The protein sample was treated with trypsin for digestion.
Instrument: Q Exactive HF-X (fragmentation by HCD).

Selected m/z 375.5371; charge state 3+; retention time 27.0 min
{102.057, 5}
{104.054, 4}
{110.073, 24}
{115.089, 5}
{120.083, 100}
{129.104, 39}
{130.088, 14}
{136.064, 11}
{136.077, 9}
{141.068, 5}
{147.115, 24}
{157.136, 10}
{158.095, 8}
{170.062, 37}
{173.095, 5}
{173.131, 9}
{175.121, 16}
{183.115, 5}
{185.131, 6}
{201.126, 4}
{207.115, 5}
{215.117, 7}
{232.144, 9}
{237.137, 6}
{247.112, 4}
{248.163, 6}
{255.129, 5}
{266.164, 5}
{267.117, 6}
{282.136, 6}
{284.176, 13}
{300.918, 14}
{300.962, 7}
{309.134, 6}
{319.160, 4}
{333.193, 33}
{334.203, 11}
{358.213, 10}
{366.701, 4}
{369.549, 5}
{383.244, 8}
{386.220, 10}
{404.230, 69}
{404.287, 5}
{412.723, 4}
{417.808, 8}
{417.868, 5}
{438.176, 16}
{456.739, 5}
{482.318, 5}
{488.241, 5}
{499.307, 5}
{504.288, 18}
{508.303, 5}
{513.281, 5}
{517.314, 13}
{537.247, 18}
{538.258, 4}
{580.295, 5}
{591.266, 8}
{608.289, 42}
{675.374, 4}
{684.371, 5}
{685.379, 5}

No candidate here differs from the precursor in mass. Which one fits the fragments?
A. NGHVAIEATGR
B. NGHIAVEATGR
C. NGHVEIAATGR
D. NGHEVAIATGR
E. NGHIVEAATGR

D (NGHEVAIATGR). Matched b and y ions per candidate: 5 for A, 5 for B, 6 for C, 9 for D and 5 for E.

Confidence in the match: almost certain, 99%
Assigned peaks:
* 404.230 = y4
* 608.289 = b6
* 333.193 = y3
* 110.073 = immonium H
* 537.247 = b5
* 175.121 = y1
* 438.176 = b4
* 517.314 = y5
* 386.220 = y4-H2O
* 232.144 = y2
* 591.266 = b6-NH3
* 158.095 = y1-NH3
* 215.117 = y2-NH3
* 309.134 = b3
* 499.307 = y5-H2O
* 580.295 = a6
* 102.057 = immonium E